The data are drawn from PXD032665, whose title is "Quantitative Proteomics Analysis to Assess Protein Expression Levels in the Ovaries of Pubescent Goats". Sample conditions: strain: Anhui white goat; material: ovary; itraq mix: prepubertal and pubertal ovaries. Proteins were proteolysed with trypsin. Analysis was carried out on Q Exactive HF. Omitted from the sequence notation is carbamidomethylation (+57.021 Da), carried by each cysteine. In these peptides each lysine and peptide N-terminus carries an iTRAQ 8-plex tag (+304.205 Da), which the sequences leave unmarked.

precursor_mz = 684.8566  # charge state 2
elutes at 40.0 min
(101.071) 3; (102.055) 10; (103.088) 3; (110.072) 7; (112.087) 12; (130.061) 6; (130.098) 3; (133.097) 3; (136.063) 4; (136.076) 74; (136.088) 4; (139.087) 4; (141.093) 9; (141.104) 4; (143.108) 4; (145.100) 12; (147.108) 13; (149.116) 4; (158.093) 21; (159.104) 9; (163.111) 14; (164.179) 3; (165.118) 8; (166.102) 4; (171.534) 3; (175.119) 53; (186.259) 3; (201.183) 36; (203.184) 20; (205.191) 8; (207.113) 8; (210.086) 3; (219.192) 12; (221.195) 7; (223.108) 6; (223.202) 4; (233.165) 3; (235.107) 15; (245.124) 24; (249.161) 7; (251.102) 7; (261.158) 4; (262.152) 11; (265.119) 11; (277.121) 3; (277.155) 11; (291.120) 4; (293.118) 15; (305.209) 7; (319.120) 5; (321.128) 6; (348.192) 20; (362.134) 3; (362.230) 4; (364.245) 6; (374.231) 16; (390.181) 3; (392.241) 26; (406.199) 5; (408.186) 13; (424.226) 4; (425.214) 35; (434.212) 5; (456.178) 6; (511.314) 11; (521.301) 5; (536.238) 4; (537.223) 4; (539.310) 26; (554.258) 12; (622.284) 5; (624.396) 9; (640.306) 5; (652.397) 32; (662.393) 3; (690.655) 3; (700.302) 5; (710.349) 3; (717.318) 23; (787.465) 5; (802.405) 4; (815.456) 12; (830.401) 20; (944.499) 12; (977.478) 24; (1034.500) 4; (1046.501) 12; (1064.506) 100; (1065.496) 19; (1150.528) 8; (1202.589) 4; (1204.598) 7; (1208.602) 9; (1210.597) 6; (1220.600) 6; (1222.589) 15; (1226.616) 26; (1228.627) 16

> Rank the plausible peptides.
#1 SFLYEYSR (0.99)

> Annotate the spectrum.
175.12  y1
262.15  y2
425.21  y3
554.26  y4
717.32  y5
830.40  y6
977.48  y7
392.24  b1
539.31  b2
652.40  b3
815.46  b4
944.50  b5
158.09  y1-NH3
245.12  y2-NH3
408.19  y3-NH3
536.24  y4-H2O
537.22  y4-NH3
700.30  y5-NH3
521.30  b2-H2O
364.25  a1
511.31  a2
624.40  a3
787.47  a4
223.11  int. YS-CO
233.17  int. FL-CO
249.16  int. LY-CO
251.10  int. YS
261.16  int. FL
277.16  int. LY
406.20  int. LYE
456.18  int. YEY
102.06  immonium E
112.09  immonium R-NH3
136.08  immonium Y
305.21  intact tag